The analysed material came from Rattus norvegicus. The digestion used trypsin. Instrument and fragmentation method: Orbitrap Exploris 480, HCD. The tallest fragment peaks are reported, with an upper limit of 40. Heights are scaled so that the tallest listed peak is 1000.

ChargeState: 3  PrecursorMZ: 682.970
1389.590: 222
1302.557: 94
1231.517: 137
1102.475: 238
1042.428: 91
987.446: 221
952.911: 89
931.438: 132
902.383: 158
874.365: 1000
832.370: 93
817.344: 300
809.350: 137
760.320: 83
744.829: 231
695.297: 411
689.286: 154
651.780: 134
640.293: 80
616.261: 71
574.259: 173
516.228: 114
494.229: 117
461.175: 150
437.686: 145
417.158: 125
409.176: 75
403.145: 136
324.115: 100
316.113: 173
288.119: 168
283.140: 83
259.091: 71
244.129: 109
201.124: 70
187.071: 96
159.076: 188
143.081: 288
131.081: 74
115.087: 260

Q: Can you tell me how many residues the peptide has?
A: Peptide length = 20 residues.

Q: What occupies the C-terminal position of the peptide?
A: Residue: arginine (R).

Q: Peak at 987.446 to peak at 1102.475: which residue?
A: The match is aspartate (D): gap 115.029, residue mass 115.027.

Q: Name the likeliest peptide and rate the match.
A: AATGEEVSAEDLGGADLHC[Methylthio]R (confident)

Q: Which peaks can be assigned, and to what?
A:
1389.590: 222 y13
1302.557: 94 y12
1231.517: 137 y11
1102.475: 238 y10
1042.428: 91 b11-H2O
987.446: 221 y9
952.911: 89 y18^2+
931.438: 132 ?
902.383: 158 y17^2+
874.365: 1000 y8
832.370: 93 ?
817.344: 300 y7
809.350: 137 y15^2+
760.320: 83 y6
744.829: 231 y14^2+
695.297: 411 y13^2+
689.286: 154 y5
651.780: 134 y12^2+
640.293: 80 b7-H2O
616.261: 71 y11^2+
574.259: 173 y4
516.228: 114 ?
494.229: 117 y9^2+
461.175: 150 y3
437.686: 145 y8^2+
417.158: 125 TGEE internal
409.176: 75 y7^2+
403.145: 136 SAED internal
324.115: 100 y2
316.113: 173 GEE internal
288.119: 168 TGE internal
283.140: 83 b4-H2O
259.091: 71 EE internal
244.129: 109 b3
201.124: 70 ?
187.071: 96 GE internal
159.076: 188 TG internal
143.081: 288 b2
131.081: 74 TG-CO internal
115.087: 260 a2

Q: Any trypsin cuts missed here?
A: There are none.

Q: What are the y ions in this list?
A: y2, y3, y4, y5, y6, y7, y8, y9, y10, y11, y12, y13, y14, y15, y17 and y18.

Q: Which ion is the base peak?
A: Peak at m/z 874.365, assigned y8: the last 8 residues (GGADLHCR), charge 1+.